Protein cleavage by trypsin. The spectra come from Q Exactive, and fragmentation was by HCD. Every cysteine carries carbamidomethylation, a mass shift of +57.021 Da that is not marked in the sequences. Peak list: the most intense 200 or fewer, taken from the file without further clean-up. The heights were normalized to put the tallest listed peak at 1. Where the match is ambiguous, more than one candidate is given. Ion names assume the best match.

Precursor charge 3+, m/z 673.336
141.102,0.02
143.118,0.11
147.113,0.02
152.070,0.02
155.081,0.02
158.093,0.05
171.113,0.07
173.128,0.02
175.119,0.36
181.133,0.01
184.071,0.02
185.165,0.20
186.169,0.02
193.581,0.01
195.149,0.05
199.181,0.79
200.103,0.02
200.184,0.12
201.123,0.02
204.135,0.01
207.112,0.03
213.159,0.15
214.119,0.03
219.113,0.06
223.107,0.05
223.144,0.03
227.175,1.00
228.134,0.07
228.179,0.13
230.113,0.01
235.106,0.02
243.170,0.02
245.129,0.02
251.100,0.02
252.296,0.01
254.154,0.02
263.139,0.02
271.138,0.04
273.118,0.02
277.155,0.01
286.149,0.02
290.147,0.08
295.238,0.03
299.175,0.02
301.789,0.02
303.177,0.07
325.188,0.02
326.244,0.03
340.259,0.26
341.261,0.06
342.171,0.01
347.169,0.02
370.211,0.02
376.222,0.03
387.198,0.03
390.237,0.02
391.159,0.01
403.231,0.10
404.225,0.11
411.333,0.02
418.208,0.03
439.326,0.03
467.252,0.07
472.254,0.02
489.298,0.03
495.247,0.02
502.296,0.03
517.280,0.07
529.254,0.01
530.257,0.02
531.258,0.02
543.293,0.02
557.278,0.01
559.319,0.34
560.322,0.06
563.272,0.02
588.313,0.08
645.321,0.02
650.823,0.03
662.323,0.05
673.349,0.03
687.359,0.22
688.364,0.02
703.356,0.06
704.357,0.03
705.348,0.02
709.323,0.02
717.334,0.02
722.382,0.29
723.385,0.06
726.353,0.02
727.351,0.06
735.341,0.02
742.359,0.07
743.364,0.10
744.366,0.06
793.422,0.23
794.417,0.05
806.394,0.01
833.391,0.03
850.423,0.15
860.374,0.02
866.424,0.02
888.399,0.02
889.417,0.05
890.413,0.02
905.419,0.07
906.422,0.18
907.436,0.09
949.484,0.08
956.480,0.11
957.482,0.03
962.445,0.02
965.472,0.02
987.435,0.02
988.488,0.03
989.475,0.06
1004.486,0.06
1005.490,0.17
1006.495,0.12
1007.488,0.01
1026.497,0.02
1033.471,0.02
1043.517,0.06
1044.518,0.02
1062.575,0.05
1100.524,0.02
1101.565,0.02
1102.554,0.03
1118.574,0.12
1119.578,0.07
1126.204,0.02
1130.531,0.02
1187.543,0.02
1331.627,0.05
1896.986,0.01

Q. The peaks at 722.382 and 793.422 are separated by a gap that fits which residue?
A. The gap amounts to 71.040; the matching residue is alanine (A) at residue mass 71.037.

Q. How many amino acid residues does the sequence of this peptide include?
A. Length: 21 residues.

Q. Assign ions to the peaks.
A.
| m/z | ion |
|---|---|
| 175.119 | y1 |
| 559.319 | y5 |
| 722.382 | y6 |
| 793.422 | y7 |
| 956.480 | y8 |
| 143.118 | a2 |
| 403.231 | y3 |
| 290.147 | y2 |
| 588.313 | b7 |
| 171.113 | b2 |
| 742.359 | y15-H2O^2 |
| 517.280 | b6 |
| 228.134 | b3 |
| 1043.517 | y9 |
| 723.385 | y6 iso1 |
| 560.322 | a7 |
| 158.093 | y1-NH3 |
| 1331.627 | y13 |
| 271.138 | int(AGAA) |
| 502.296 | y4 |
| 957.482 | y8 iso1 |
| 1044.518 | y9 iso1 |
| 1130.531 | y10 |
| 1026.497 | y9-NH3 |
| 299.175 | b4 |
| 370.211 | b5 |
| 200.103 | int(AGA) |
| 347.169 | int(GAAF) |
| 273.118 | y2-NH3 |
| 705.348 | y6-NH3 |

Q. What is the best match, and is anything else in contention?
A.
#1 VAGAAFAVGSGSSYAYGVLDR (confidence 0.99)

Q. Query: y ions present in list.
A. y1, y2, y3, y4, y5, y6, y7, y8, y9, y10 and y13.

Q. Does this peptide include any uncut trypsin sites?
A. Missed cleavages: none.

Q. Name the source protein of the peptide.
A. Proteasome subunit beta type-5 (PSMB5, A0A674GR65), residues 272 to 292 (shared; other genes: 7).

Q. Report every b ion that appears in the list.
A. b2, b3, b4, b5, b6 and b7.